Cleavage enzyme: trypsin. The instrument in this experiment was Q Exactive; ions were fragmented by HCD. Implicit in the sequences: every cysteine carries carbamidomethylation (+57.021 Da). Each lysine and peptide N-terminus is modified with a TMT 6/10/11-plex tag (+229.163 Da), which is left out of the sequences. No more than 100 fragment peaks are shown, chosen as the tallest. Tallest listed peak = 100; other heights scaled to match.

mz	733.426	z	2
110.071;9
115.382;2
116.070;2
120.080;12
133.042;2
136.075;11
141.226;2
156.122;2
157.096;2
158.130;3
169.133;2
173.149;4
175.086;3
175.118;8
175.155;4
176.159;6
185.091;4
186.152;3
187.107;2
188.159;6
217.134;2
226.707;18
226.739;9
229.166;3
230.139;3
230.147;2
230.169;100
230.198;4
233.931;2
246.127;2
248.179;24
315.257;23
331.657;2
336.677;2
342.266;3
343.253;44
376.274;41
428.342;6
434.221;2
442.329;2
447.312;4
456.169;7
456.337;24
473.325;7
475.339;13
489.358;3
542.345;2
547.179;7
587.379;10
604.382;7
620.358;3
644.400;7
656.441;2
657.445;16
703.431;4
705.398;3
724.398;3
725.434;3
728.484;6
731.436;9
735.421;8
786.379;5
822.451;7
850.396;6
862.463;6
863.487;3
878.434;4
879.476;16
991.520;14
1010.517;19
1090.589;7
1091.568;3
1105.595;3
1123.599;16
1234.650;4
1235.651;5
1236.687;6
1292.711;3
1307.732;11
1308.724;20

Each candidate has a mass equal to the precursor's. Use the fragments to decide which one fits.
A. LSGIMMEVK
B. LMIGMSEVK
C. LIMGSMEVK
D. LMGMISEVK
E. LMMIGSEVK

C, which is LIMGSMEVK. Matched b and y ion counts: 10 for A, 12 for B, 16 for C, 8 for D and 8 for E.

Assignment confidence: very high
Peak labels: 230.17 whole tag | 343.25 b1 | 376.27 y1 | 456.34 b2 | 315.26 a1 | 1010.52 y7 | 1123.60 y8 | 879.48 y6 | 991.52 b7 | 475.34 y2 | 587.38 b3 | 731.44 b5 | 735.42 y4 | 604.38 y3 | 1090.59 b8 | 822.45 y5 | 644.40 b4 | 428.34 a2 | 862.46 b6 | 703.43 a5 | 1105.60 y8-H2O